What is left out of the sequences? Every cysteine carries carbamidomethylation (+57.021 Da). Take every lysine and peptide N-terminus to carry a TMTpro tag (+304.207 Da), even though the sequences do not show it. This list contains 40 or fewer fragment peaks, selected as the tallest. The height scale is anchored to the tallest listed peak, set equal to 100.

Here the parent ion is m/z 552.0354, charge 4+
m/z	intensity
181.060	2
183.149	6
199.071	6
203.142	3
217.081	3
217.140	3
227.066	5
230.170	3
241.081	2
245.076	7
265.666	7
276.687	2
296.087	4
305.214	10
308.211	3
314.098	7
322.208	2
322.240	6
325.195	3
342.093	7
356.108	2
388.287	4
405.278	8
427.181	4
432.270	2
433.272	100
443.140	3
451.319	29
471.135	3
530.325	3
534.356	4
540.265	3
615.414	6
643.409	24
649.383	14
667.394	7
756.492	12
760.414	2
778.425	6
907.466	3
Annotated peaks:
199.071,int(DT-H2O)
217.081,int(DT)
227.066,int(ED-H2O)
245.076,int(ED)
276.687,y2++
305.214,intact tag
325.195,y3-H2O++
405.278,a1
433.272,b1
451.319,y1
530.325,b2
534.356,y2-H2O
615.414,a3
643.409,b3
649.383,y3-H2O
667.394,y3
756.492,b4
778.425,y4-H2O
907.466,y5-H2O
Best hit: QPLLLS[Phospho]EDEEDTK
Probability: 70%
Runners-up: QPLLLSEDEEDT[Phospho]K 30%
Too few site-determining ions to place the modification firmly.
Observed mass: 2204.112 Da

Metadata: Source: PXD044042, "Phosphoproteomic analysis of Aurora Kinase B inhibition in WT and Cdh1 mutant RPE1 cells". Material from Homo sapiens was analysed. Urea lysis, reduction/alkylation, LysC/trypsin digestion, TMT16 labelling, pooling, Fe-NTA phosphopeptide enrichment, StageTip desalting; hrMS2 on Orbitrap Eclipse (flow-through fractionated by basic reverse phase for RTS-SPS-MS3). Recorded for this sample: strain: RPE1; material: cells; tmt mix: wild type and Cdh1 mutant, barasertib and untreated. Digestion was done with trypsin. Peptides were fragmented with HCD and the spectra were recorded on Orbitrap Eclipse.